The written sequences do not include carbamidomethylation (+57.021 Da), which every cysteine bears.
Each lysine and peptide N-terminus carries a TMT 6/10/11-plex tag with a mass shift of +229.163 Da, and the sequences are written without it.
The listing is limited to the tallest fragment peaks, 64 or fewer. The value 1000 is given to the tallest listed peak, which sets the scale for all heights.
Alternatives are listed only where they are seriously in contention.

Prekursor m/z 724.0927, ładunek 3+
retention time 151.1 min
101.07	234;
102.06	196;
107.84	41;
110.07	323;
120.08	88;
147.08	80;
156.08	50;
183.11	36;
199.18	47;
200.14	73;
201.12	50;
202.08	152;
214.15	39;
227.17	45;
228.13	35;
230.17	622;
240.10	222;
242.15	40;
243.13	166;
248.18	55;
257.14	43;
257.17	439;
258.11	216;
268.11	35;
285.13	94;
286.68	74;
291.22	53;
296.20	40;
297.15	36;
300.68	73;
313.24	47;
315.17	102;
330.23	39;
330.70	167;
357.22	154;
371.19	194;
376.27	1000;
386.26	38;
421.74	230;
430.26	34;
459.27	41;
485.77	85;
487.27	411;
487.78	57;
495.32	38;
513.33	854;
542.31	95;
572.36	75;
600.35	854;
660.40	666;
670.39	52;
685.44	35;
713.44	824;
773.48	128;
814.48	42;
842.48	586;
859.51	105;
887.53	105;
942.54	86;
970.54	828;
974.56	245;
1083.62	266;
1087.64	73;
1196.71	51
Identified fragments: y1 = 376.27, b3 = 600.35, y2 = 513.33, b6 = 970.54, b4 = 713.44, y3 = 660.40, intact tag = 230.17, b5 = 842.48, y2(2+) = 257.17, b2 = 487.27, imm(H) = 110.07, b7 = 1083.62, y6 = 974.56, imm(Q) = 101.07, int EQ-H2O = 240.10, int EQ = 258.11, imm(E) = 102.06, int IEQ = 371.19, y3(2+) = 330.70, int EI = 243.13, int SN = 202.08, y4 = 773.48, y5 = 887.53, int LSN = 315.17, int FH = 285.13, imm(F) = 120.08, a6 = 942.54, a3 = 572.36, y7 = 1087.64, int NI-CO = 200.14, y6(2+) = 487.78, b8 = 1196.71, int LS = 201.12, int II-CO = 199.18, int II = 227.17, int FH-CO = 257.14, a5 = 814.48, a2 = 459.27, int QL = 242.15, a1 = 330.23, int QL-CO = 214.15, y2-H2O = 495.32, int LS-H2O = 183.11, int LSN-H2O = 297.15, int NI = 228.13, a4 = 685.44
Peptide: QEIIEQLLSNIFHK
Posterior probability: 0.99
Mods: only the fixed ones
Calculated monoisotopic mass: 2169.2563 Da
Share of listed intensity explained: 89%
Backbone bonds with an ion: 12 of 13
Precursor neutral mass: 2169.256 Da

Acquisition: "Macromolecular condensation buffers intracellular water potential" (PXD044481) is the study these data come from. organism=Mus musculus. Experimental condition: material: primary lung fibroblasts; tmt channels: control, hypoosmotic, hyperosmotic, low temperature, high temperature (duplicates) mixed in one run. The proteins were cleaved with trypsin. Instrument: Q Exactive (fragmentation by HCD).